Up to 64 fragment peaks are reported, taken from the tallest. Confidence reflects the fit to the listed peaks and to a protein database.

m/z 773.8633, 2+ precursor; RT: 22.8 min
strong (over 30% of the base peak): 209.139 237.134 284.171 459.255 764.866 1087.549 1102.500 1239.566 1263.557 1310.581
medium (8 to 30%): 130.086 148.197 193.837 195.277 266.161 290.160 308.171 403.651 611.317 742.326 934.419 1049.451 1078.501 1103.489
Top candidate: HVAHSSSLDDVDHK
P(correct): 90%
Modified residues: none
Calculated mass: 1545.7172 Da
Explained intensity: 54%
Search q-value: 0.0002
Protein match: Stromal interaction molecule 1 (STIM1, Q13586)
Taxon: Homo sapiens
Measured neutral mass: 1545.712 Da
Residues whose order the peaks leave open: H1-V2, S5-D12, H13-K14
Matched peaks:
y2 284.171
y10 1102.500
y11 1239.566
b2 237.134
b3 308.171
b12 1263.557
y1-NH3 130.086
y2-H2O 266.161
b3-H2O 290.160
a2 209.139
precursor-H2O²⁺ 764.866

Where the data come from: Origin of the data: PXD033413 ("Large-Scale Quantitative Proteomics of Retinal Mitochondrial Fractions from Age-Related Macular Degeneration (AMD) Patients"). The sample originates from Homo sapiens. Sample conditions: material: retinal pigment epithelium, organelle-enriched fraction; clinical group: early AMD (Minnesota Grading System stage 2). Enzyme: trypsin. Instrument = Orbitrap Fusion Lumos.